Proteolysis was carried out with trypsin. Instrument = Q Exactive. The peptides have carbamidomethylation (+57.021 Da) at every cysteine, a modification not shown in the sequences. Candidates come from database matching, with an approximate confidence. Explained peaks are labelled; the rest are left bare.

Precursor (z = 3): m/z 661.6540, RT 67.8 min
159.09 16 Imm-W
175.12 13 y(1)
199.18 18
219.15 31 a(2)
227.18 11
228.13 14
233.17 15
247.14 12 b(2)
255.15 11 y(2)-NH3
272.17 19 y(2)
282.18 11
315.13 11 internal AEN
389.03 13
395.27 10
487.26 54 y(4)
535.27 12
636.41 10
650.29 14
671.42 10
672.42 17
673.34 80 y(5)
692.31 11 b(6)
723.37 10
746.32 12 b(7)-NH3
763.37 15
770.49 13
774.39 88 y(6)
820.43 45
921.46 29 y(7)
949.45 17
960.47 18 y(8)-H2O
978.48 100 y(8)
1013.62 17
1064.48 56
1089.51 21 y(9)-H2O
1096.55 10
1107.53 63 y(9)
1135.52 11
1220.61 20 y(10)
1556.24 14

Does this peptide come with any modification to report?
Modifications to report: none.

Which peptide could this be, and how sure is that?
FVAENMAIEGFTWNTPR, 0.99

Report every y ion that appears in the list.
y1, y2, y4, y5, y6, y7, y8, y9 and y10.